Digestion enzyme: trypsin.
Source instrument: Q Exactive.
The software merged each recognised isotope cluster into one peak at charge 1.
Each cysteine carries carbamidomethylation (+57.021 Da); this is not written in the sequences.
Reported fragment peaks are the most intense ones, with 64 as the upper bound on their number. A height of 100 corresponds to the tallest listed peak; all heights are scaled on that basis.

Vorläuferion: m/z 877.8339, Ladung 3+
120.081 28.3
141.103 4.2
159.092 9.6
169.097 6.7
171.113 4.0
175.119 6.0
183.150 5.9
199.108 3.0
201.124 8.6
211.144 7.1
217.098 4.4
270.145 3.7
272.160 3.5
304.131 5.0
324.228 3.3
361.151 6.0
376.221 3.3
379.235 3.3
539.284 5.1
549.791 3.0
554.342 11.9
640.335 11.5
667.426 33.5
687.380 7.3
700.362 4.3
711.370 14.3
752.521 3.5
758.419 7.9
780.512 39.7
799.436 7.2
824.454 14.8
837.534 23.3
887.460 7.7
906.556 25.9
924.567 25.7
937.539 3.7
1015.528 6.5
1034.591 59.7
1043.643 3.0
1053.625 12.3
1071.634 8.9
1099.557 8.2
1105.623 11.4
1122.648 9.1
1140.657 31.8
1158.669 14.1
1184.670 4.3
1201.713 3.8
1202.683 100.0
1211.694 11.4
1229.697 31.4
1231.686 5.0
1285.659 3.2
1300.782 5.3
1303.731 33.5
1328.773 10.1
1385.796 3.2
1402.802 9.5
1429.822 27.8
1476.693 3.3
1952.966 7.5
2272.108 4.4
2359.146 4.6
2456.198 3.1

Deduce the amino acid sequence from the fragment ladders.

The neutral mass of the precursor (m/z 877.8339, 3+) is 2630.480 Da.

y-ion ladder, read starting at the C-terminus, from H2O plus a proton (19.018):
y 376.221: +357.203 = residues not identified by this step
y 539.284: +163.063 = Y
y 640.335: +101.051 = T
y 711.370: +71.035 = A
y 824.454: +113.084 = L/I
y 937.539: +113.085 = L/I
y 1034.591: +97.052 = P
y 1105.623: +71.032 = A
y 1202.683: +97.060 = P
y 1303.731: +101.048 = T
y 1402.802: +99.071 = V
The whole peptide (MH+) lies 1228.69 above the last y ion, matching residues not identified by this step

Reading from the N-terminal end, the b series starts at a proton (1.007):
b 554.342: +553.335 = residues not identified by this step
b 667.426: +113.084 = L/I
b 780.512: +113.086 = L/I
b 837.534: +57.022 = G
b 924.567: +87.033 = S
b 1071.634: +147.067 = F
b 1158.669: +87.035 = S
b 1229.697: +71.028 = A
b 1328.773: +99.076 = V
b 1429.822: +101.049 = T

Sequence with mass gaps: <gap 553.335>LLGSFSAVTPAPLLATY<gap 357.203>. Any L could be I.

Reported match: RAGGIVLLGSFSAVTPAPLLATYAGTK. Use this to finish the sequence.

RAGGIV weighs 553.334, for the gap of 553.335.
AGTK weighs 357.201, for the gap of 357.203.
Whole peptide: calculated 2630.480 Da, measured 2630.480.

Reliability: 99%
Fragment assignments:
120.081: immonium F
141.103: internal-PA-CO
169.097: internal-PA
171.113: internal-GI
183.150: internal-PL-CO
199.108: internal-TP
201.124: internal-VT
211.144: internal-PL
270.145: y_5++
272.160: internal-AVT
324.228: internal-PLL
376.221: y_4
379.235: internal-PAPL
539.284: y_5
554.342: b_6
640.335: y_6
667.426: b_7
711.370: y_7
752.521: a_8
780.512: b_8
824.454: y_8
837.534: b_9
906.556: b_10-H2O
924.567: b_10
937.539: y_9
1034.591: y_10
1043.643: a_11
1053.625: b_11-H2O
1071.634: b_11
1105.623: y_11
1140.657: b_12-H2O
1158.669: b_12
1184.670: y_12-H2O
1201.713: a_13
1202.683: y_12
1211.694: b_13-H2O
1229.697: b_13
1300.782: a_14
1303.731: y_13
1328.773: b_14
1402.802: y_14
1429.822: b_15